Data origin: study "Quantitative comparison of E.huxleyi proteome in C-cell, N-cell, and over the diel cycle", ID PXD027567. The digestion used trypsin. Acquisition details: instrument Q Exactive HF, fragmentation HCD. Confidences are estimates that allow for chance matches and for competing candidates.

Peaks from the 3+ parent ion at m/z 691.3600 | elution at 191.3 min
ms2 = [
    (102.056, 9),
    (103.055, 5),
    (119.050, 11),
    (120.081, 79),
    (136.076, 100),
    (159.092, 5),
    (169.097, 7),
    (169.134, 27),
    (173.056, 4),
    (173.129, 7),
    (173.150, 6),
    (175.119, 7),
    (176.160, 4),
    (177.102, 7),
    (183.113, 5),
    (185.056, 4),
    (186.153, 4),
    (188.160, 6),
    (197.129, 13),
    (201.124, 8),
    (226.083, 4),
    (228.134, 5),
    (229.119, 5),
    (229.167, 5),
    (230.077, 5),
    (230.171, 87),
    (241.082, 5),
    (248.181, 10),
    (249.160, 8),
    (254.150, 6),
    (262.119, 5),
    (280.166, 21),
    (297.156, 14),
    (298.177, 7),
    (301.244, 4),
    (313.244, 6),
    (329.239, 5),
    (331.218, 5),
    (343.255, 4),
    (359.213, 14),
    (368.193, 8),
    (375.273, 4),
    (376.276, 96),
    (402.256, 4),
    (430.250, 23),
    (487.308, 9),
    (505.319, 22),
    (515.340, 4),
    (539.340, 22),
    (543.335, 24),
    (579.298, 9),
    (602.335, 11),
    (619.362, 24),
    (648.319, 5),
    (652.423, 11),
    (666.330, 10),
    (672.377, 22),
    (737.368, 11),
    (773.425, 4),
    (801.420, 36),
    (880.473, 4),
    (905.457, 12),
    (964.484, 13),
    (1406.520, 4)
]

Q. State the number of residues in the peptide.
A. It has 14 residues.

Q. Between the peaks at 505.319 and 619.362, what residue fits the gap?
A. They sit 114.043 apart, and that matches asparagine (N) (residue mass 114.043).

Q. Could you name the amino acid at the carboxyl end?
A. Lysine, symbol K.

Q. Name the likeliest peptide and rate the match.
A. (+229.16)-EALEEYLDGGFNEK(+229.16)
Confidence: confident
Other possibilities: n/a

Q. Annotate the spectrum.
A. imm(Y) (136.076); y1 (376.276); whole tag (230.171); imm(F) (120.081); b5 (801.420); y3 (619.362); b3 (543.335); b2 (430.250); y2 (505.319); b4 (672.377); b1 (359.213); b6 (964.484); y3-NH3 (602.335); y2-H2O (487.308); imm(E) (102.056); int(LD-CO) (201.124); int(LD) (229.119); int(FN) (262.119); int(DGG) (230.077); a1 (331.218); int(DG) (173.056); a2 (402.256); a3 (515.340); a5 (773.425); y6 (880.473)

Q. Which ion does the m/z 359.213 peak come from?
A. The peak at m/z 359.213 belongs to b1, i.e. the first residue (E), charge 1+.